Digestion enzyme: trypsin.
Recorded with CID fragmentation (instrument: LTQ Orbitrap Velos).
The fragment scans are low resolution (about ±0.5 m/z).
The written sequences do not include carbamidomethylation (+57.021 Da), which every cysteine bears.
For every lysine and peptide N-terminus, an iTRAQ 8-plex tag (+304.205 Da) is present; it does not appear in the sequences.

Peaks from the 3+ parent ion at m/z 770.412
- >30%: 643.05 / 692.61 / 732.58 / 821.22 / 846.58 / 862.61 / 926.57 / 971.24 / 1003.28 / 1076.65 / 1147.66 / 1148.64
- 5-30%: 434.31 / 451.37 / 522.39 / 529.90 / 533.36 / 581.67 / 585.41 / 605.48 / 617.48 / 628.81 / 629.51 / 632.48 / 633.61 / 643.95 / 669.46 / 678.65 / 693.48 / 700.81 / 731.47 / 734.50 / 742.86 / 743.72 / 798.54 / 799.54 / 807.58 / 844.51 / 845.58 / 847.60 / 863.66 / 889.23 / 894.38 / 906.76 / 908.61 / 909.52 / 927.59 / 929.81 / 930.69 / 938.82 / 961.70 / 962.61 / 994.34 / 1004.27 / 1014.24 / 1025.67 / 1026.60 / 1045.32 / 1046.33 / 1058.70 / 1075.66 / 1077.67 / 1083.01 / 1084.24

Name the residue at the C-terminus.
K, that is, lysine.

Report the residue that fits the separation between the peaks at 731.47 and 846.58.
Gap 115.11: aspartate (D), residue mass 115.03.

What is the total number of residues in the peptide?
15 residues.

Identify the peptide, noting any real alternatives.
EVVVDTEAHVQEM(+15.99)AK
P(correct): 99%
Next best: nothing close

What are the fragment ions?
434.31 (b1), 451.37 (y1), 522.39 (y2), 533.36 (b2), 617.48 (y8++), 632.48 (b3), 633.61 (b3 M+1), 643.05 (b9++), 669.46 (y3), 692.61 (b10++), 731.47 (b4), 732.58 (y10++), 798.54 (y4), 799.54 (y4 M+1), 821.22 (b12++), 846.58 (b5), 847.60 (b5 M+1), 889.23 (y13++), 908.61 (y5-H2O), 909.52 (y5-NH3), 926.57 (y5), 927.59 (y5 M+1), 938.82 (y14++), 1025.67 (y6), 1026.60 (y6 M+1), 1076.65 (b7), 1077.67 (b7 M+1), 1147.66 (b8), 1148.64 (b8 M+1)

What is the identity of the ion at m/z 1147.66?
What appears at m/z 1147.66 is b8, namely the first 8 residues (EVVVDTEA), charge 1+.

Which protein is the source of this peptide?
Family with sequence similarity 185, member A (Fam185a, A0A8I6A565, Rattus norvegicus), residues 317 to 331.

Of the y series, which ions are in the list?
y1, y2, y3, y4, y5, y6, y8, y10, y13 and y14.

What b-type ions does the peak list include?
b1, b2, b3, b4, b5, b7, b8, b9, b10 and b12.